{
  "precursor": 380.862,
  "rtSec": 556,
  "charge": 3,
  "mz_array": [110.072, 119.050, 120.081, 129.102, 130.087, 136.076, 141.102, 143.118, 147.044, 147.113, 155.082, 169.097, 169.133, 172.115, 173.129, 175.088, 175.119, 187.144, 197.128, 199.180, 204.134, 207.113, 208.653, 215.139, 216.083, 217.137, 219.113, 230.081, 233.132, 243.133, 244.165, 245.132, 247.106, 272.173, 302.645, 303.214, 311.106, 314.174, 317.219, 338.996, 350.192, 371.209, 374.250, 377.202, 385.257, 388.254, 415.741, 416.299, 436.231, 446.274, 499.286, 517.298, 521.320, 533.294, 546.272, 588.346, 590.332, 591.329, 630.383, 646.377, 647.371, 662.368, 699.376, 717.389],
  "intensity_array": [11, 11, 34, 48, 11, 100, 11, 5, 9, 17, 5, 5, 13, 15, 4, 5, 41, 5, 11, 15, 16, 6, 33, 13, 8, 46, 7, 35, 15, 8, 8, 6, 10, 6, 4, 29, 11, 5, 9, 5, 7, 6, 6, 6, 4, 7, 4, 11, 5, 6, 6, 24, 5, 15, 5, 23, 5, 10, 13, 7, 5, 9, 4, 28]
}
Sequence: YM(ox)IEGDLKR, probability 99%
Elemental formula: C49H81N13O16S; Backbone bonds with an ion: 6 of 8; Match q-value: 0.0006; From protein: 30S ribosomal protein S13, chloroplastic (LOC100833335, I1GP27); Residues: 107-115; Neutral mass: 1139.564 Da; Residues the ladder does not order: Y1-M2, G5-D6
Matched peaks:
* 136.08 = Y immonium
* 175.12 = y1+
* 208.65 = y3++
* 303.21 = y2+
* 717.39 = y6+
* 588.35 = y5+
* 416.30 = y3+
* 311.11 = b2+
* 247.11 = b2-CH4SO+
* 350.19 = y6-H2O++
* 415.74 = y7++
* 699.38 = y6-H2O+

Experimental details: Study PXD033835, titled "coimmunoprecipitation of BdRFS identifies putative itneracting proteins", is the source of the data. The sample was obtained from Brachypodium distachyon. Conditions of this sample: material: leaf; health: healthy; extract: co-immunoprecipitation eluate, in-gel trypsin digest. The sample was digested using trypsin. The instrument in this experiment was Q Exactive HF; ions were fragmented by HCD.